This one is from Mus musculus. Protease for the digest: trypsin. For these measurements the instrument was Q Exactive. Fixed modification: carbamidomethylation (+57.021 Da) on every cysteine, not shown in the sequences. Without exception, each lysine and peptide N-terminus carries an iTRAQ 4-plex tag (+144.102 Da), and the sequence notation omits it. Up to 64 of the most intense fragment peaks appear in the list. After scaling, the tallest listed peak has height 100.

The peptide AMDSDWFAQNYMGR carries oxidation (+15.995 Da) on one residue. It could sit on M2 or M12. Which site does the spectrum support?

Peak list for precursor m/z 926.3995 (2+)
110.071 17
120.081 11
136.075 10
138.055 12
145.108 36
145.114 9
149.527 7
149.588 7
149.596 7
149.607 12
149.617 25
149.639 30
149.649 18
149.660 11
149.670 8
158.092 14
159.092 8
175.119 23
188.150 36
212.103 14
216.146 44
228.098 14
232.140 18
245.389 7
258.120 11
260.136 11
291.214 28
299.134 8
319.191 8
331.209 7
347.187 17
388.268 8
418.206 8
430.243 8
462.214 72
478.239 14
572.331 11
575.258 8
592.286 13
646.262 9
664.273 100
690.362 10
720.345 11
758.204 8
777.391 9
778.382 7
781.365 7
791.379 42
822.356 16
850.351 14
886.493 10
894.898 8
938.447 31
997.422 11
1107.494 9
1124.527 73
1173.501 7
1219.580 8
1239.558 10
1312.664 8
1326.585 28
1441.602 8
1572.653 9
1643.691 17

The modification is located at M12, i.e. AMDSDWFAQNYM(+15.99)GR. Checked against b2 at 347.187, b3 at 462.214 and b5 at 664.273: M12 fits, no fit for M2.

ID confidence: 0.99
Ion assignments:
ion	m/z
y1	175.119
y2	232.140
b1	216.146
b2	347.187
b3	462.214
b5	664.273
b6	850.351
b7	997.422
y1-NH3	158.092
y4-CH4SO	478.239
y5-CH4SO	592.286
y6-CH4SO	720.345
y7-CH4SO	791.379
y8-CH4SO	938.447
y9-CH4SO	1124.527
y10-CH4SO	1239.558
y11-CH4SO	1326.585
y13-CH4SO	1572.653
b5-H2O	646.262
a1	188.150
a2	319.191
a6	822.356
imm(F)	120.081
imm(Y)	136.075
imm(W)	159.092
intact tag	145.108